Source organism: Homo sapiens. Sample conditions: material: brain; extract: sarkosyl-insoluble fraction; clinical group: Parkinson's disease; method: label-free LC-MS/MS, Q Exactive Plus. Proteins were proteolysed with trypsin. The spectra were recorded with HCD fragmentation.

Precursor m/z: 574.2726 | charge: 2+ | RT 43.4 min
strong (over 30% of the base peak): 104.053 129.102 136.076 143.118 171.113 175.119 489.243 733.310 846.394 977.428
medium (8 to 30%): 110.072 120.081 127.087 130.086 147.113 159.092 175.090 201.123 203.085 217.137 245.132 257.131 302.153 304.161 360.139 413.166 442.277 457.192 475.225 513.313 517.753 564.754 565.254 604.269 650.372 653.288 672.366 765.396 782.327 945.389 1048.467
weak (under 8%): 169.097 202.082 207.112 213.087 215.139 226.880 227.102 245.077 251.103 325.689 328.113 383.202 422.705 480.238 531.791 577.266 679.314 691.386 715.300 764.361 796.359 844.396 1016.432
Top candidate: VAMLEENGER (0.99)
Mods: none
Calculated mass: 1146.5339 Da
Explained intensity: 50%
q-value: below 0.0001
Source protein: NudC domain-containing protein 3 (NUDCD3, Q8IVD9)
Position in protein: 226-235
Taxon: Homo sapiens
Precursor neutral mass: 1146.531 Da
Assigned peaks: immonium M at 104.053, a2 at 143.118, b2 at 171.113, int AM-CO at 175.090, y1 at 175.119, int AM at 203.085, int ML-CO at 217.137, int ML at 245.132, b3 at 302.153, y2 at 304.161, y4 at 475.225, y5 at 604.269, y6-H2O at 715.300, y6 at 733.310, y7 at 846.394, y8 at 977.428, y9 at 1048.467